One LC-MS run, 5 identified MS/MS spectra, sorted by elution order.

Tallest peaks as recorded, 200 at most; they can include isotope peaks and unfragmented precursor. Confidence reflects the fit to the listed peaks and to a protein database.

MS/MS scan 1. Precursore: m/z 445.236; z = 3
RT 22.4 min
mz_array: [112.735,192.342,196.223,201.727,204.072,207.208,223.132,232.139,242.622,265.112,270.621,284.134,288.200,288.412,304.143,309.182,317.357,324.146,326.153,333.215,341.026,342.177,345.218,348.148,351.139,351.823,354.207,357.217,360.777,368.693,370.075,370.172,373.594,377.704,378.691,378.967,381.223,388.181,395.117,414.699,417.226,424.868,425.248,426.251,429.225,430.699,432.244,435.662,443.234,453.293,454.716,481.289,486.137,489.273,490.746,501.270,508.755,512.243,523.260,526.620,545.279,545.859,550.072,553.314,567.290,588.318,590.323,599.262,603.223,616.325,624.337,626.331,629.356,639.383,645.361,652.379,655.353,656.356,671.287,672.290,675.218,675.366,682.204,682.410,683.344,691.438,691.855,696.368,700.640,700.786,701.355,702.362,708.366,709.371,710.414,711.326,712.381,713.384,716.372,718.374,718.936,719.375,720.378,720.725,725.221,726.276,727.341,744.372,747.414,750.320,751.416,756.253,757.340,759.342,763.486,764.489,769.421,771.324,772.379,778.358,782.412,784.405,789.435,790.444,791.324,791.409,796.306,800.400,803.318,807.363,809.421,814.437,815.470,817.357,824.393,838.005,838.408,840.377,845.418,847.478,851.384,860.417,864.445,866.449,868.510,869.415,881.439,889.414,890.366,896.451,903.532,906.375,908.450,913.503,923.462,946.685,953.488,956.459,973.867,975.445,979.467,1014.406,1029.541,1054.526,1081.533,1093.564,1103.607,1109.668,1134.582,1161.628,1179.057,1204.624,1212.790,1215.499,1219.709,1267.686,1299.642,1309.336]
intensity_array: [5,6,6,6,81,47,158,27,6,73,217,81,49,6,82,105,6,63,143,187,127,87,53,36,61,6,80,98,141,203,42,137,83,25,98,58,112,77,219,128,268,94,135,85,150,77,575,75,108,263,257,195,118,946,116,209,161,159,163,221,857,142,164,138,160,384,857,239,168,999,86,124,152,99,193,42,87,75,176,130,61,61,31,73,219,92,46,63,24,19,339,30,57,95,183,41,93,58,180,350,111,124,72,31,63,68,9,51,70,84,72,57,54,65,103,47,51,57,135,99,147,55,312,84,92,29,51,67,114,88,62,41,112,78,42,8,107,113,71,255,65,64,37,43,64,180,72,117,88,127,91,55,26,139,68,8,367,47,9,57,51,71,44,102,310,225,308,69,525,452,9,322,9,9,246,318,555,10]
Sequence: M(+15.99)RQLAQTGSLGR
Probability: 0.90
Fragment annotation: 232.139 y2, 304.143 b2, 345.218 y3, 414.699 b7-NH3²⁺, 443.234 y9-NH3²⁺, 481.289 b4-CH4SO, 489.273 y5, 545.279 b4, 590.323 y6, 616.325 b5, 701.355 y7-NH3, 702.362 y7-NH3 isotope, 718.374 y7, 719.375 y7 isotope, 720.378 y7 2nd isotope, 727.341 b6-NH3, 744.372 b6, 772.379 y8-NH3, 789.435 y8, 790.444 y8 isotope, 845.418 b7

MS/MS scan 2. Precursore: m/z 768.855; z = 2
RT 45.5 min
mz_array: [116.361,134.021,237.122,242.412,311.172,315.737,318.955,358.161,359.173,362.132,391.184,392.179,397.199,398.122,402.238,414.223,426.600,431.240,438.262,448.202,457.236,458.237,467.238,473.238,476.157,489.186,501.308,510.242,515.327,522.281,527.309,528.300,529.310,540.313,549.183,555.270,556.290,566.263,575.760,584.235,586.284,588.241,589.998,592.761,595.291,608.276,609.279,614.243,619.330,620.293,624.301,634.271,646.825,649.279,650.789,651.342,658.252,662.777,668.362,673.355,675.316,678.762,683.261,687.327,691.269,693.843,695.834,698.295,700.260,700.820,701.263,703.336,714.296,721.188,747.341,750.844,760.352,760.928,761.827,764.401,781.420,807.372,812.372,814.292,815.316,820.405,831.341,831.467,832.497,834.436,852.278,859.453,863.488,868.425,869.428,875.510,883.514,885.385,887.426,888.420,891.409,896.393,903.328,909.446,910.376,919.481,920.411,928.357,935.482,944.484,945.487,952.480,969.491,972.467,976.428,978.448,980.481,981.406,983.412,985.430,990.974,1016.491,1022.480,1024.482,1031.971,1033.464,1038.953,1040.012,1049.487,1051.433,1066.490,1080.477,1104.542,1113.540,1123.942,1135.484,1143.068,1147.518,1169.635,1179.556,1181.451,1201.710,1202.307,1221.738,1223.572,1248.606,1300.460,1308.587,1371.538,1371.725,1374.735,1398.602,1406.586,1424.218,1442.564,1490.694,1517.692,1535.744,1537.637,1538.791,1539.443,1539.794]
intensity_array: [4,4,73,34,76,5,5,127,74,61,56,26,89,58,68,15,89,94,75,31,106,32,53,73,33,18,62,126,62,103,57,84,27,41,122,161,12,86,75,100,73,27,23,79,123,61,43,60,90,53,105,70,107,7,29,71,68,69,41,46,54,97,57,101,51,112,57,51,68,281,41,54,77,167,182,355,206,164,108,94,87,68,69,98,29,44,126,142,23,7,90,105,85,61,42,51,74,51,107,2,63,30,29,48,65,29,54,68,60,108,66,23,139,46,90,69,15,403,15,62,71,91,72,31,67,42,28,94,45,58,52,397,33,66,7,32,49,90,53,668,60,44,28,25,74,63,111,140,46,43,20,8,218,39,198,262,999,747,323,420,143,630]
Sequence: VEEVVSLM(+15.99)NEDEK
Probability: 0.99
Fragment annotation: 358.161 b3, 391.184 y3, 457.236 b4, 458.237 b4 isotope, 528.300 a5, 556.290 b5, 634.271 y5, 760.352 p-NH3²⁺, 981.406 y8, 1016.491 y9-CH4SO, 1080.477 y9, 1179.556 y10, 1308.587 y11

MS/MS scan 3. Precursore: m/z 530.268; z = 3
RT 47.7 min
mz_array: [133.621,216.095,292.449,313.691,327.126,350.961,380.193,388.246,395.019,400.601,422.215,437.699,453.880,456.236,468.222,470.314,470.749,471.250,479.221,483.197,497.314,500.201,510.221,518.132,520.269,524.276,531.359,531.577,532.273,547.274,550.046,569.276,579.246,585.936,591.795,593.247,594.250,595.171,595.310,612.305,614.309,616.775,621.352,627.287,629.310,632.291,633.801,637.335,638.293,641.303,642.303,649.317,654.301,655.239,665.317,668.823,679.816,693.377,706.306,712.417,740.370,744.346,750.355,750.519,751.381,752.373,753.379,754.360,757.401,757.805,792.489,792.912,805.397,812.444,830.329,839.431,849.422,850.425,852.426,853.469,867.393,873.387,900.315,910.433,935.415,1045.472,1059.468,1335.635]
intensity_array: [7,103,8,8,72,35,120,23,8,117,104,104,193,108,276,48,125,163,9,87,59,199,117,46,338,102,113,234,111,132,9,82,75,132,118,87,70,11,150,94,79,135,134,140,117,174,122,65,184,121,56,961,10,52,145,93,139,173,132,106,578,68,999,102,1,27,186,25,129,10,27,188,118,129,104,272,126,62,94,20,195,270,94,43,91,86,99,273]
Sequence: VLHFDQVTENTTGK
Probability: 0.90
Fragment annotation: 470.749 b8²⁺, 520.269 y5, 524.276 p-H2O³⁺, 612.305 b5, 632.291 y6-NH3, 633.801 b11-H2O²⁺, 649.317 y6, 679.816 y12-H2O²⁺, 740.370 b6, 750.355 y7, 839.431 b7, 849.422 y8, 850.425 y8 isotope

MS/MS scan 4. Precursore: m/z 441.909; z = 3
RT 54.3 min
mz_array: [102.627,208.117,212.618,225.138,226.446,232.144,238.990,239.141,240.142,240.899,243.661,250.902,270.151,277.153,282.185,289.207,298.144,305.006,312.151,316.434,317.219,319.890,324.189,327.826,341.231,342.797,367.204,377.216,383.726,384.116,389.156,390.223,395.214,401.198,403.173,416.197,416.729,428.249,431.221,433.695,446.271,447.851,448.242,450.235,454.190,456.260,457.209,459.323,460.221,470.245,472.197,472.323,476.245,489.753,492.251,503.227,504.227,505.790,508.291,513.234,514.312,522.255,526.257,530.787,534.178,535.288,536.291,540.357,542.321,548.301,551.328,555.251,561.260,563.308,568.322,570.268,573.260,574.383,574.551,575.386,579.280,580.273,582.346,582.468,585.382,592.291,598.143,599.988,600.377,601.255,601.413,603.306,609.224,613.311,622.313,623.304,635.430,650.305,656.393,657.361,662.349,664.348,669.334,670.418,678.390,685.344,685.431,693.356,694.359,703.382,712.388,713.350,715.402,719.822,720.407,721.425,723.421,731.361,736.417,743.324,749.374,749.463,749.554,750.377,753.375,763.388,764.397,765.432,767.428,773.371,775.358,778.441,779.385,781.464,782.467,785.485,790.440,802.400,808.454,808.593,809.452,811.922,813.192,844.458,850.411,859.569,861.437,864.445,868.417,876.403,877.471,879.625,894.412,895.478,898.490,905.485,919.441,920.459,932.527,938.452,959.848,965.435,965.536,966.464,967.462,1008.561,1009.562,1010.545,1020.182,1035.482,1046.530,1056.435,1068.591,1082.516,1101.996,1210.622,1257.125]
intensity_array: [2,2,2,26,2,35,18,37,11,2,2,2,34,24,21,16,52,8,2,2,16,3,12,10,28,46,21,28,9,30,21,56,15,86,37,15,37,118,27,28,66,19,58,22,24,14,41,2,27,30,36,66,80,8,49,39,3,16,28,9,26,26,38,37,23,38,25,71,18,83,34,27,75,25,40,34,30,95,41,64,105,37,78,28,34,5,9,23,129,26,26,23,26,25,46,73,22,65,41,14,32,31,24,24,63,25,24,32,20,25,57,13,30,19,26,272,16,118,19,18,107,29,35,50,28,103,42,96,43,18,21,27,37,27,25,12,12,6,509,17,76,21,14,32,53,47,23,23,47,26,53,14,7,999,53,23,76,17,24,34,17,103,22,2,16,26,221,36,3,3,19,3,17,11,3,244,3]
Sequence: IDSLSSFKEAVK
Probability: 0.99
Fragment annotation: 317.219 y3, 428.249 y4-H2O, 431.221 b8-NH3²⁺, 448.242 y8²⁺, 476.245 internal-FKEA, 548.301 y10²⁺, 721.425 y6, 790.440 y7-H2O, 808.454 y7, 809.452 y7 isotope, 861.437 b8-NH3, 877.471 y8-H2O, 895.478 y8, 1008.561 y9, 1210.622 y11

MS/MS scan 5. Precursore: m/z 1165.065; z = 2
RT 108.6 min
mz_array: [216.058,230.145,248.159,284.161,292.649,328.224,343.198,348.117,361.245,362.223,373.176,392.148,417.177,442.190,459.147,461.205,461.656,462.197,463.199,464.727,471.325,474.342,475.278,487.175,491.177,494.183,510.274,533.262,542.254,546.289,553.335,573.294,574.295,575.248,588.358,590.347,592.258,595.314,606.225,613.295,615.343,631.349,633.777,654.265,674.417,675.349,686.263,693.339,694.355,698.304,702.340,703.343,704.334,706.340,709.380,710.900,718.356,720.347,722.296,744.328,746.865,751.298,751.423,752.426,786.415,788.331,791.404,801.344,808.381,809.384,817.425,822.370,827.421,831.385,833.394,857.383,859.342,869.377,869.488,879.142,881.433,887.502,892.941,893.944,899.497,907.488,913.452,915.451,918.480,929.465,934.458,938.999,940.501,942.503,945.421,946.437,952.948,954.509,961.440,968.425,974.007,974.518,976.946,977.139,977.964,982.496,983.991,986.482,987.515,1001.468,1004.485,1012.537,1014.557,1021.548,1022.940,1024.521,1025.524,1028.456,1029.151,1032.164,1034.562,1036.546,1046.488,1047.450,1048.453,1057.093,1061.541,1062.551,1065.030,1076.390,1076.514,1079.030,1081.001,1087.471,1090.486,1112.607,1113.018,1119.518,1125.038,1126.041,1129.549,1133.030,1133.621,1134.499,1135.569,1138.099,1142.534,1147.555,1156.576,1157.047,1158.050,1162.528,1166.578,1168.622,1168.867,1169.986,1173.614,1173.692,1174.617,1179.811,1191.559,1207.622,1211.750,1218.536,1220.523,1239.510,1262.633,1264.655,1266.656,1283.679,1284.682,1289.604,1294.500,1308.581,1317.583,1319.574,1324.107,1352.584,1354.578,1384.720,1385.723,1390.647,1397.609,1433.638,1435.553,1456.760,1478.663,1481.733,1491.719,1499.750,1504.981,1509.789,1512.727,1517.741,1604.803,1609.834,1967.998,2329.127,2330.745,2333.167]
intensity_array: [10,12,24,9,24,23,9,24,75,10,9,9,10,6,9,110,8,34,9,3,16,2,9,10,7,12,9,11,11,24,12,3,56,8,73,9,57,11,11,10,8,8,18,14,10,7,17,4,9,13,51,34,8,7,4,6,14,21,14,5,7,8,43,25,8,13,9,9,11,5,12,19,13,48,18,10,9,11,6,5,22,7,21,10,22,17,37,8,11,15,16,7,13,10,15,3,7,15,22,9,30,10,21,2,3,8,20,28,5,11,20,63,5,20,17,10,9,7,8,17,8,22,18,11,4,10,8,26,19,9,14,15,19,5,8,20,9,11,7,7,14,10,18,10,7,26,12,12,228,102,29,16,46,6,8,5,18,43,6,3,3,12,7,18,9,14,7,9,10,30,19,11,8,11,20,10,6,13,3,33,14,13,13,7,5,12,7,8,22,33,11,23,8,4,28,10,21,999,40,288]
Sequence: AEM(+15.99)IIEQNTDGVNFYNILTK
Probability: 0.99
Fragment annotation: 230.145 y2-H2O, 248.159 y2, 328.224 internal-ILT, 348.117 b3, 361.245 y3, 461.205 b4, 574.295 b5, 588.358 y5, 751.423 y6, 752.426 y6 isotope, 831.385 b7, 881.433 b8-CH4SO, 945.421 b8, 982.496 y17-H2O²⁺, 1012.537 y8, 1028.456 b9-H2O, 1046.488 b9, 1065.030 y18²⁺, 1129.549 y19²⁺, 1156.576 p-NH3²⁺, 1168.622 y10, 1218.536 b11, 1266.656 y11-NH3, 1283.679 y11, 1284.682 y11 isotope, 1289.604 a12, 1317.583 b12, 1384.720 y12, 1385.723 y12 isotope, 1481.733 y13-NH3, 2329.127 p

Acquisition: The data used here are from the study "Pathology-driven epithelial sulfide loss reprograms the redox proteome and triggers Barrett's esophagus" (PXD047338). The origin of the sample is Homo sapiens. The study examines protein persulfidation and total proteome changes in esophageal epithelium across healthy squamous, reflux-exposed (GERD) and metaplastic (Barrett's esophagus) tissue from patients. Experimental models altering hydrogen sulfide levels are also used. Proteins were proteolysed with trypsin. Instrument: timsTOF Pro 2.